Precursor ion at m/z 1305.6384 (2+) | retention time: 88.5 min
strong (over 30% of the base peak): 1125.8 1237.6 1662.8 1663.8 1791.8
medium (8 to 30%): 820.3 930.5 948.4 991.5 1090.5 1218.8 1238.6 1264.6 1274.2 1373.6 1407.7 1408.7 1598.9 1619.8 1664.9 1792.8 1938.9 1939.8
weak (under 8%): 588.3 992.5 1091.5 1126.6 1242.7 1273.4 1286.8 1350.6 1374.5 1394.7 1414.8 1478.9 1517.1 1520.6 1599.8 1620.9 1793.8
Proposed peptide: SSWPLTFEPSAGIFVGNAGAM(+15.99)GLER
P(correct): 0.99
PTMs: oxidation on M21 | Formula: C117H176N30O36S | Precursor error: +1.5 ppm | Matched intensity: 83% | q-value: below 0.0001
Fragment ions:
820.3,y8
930.5,b8-18
948.4,b8
991.5,y10
992.5,y10 isotope
1090.5,y11
1091.5,y11 isotope
1125.8,y22^2
1218.8,y23^2
1237.6,y12
1238.6,y12 isotope
1242.7,b12-18
1350.6,y13
1373.6,b13
1374.5,b13 isotope
1407.7,y14
1408.7,y14 isotope
1520.6,b14
1619.8,b15
1620.9,b15 isotope
1662.8,y17
1663.8,y17 isotope
1791.8,y18
1792.8,y18 isotope
1938.9,y19
1939.8,y19 isotope

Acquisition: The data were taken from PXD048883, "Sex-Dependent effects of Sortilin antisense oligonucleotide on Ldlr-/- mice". The sample comes from Mus musculus. Sample details: material: aortic arch; genotype: Ldlr knockout; medium: high-fat diet; time: 15 weeks of treatment; treatment: control antisense oligonucleotide (ASO-CT). Proteolysis: trypsin. Fragment spectra were generated by CID and measured on Orbitrap Fusion Lumos. MS2 resolution: low (0.5 m/z tolerance).